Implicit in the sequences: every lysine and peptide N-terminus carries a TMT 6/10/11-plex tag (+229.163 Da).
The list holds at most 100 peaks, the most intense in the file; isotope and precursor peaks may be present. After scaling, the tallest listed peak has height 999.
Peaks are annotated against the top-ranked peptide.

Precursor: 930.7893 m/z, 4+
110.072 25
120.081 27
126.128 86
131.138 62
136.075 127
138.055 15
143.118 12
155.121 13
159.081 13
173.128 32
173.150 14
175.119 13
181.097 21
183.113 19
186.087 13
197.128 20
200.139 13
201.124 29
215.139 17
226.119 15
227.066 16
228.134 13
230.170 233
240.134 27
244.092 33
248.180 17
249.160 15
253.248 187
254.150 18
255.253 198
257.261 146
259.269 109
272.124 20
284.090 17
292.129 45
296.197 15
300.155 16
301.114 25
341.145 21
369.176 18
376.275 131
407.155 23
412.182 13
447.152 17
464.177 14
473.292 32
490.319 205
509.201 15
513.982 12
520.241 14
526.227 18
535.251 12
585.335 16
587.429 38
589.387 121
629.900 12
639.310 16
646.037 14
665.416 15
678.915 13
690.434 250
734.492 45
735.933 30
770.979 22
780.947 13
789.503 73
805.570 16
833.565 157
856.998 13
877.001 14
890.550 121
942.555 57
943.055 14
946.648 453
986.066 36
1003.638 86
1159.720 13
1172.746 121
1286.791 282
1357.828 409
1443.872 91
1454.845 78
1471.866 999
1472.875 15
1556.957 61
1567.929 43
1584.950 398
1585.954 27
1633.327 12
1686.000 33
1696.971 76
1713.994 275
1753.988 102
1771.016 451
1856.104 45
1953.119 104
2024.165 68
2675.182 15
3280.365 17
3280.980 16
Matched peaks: 376.275 is y1, 490.319 is y2, 589.387 is y3, 690.434 is y4, 789.503 is y5, 890.550 is y6, 1003.638 is y7, 1159.720 is y9, 587.429 is b1, 734.492 is b2, 833.565 is b3, 946.648 is b4, 1172.746 is b6, 1286.791 is b7, 1357.828 is b8, 1471.866 is b9, 1584.950 is b10, 1713.994 is b11, 1771.016 is b12, 942.555 is b13²⁺, 986.066 is b14²⁺, 473.292 is y2-NH3, 1454.845 is b9-NH3, 1567.929 is b10-NH3, 1696.971 is b11-NH3, 1753.988 is b12-NH3, 877.001 is b12-H2O²⁺, 1953.119 is b14-H2O, 2024.165 is b15-H2O, 805.570 is a3, 1443.872 is a9, 1556.957 is a10, 1686.000 is a11, 173.128 is internal IS-CO, 183.113 is internal IS-H2O, 186.087 is internal NA, 197.128 is internal LT-H2O, 200.139 is internal NI-CO, 201.124 is internal IS, 215.139 is internal LT, 228.134 is internal NI, 244.092 is internal EN, 272.124 is internal DGV, 292.129 is internal YQ, 300.155 is internal IEG, 301.114 is internal QDG, 341.145 is internal PEN, 407.155 is internal YQD, 412.182 is internal PENA, 464.177 is internal YQDG, 520.241 is internal IYQD, 526.227 is internal PENAN, 639.310 is internal PENANI, 120.081 is F immonium, 136.075 is Y immonium, 230.170 is cleaved tag, 126.128 is reporter, 131.138 is reporter, 943.055 is b13²⁺ iso1, 1472.875 is b9 iso1, 1585.954 is b10 iso1
Peptide call: KFVLPENANIEGISAIYQDGVLTVTVNK
Chance of being right: 0.99
Modified residues: only the fixed ones | Monoisotopic mass: 3719.1118 Da | Precursor error: +4.4 ppm | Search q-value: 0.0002 | From protein: SHSP domain-containing protein (KIW84_051231, A0A9D4WJP8) | Taxon: Pisum sativum

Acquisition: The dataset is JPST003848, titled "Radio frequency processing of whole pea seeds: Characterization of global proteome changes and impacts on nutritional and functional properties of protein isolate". The sample comes from Lathyrus oleraceus subsp. oleraceus. Digest: trypsin. Analysis was carried out on Q Exactive.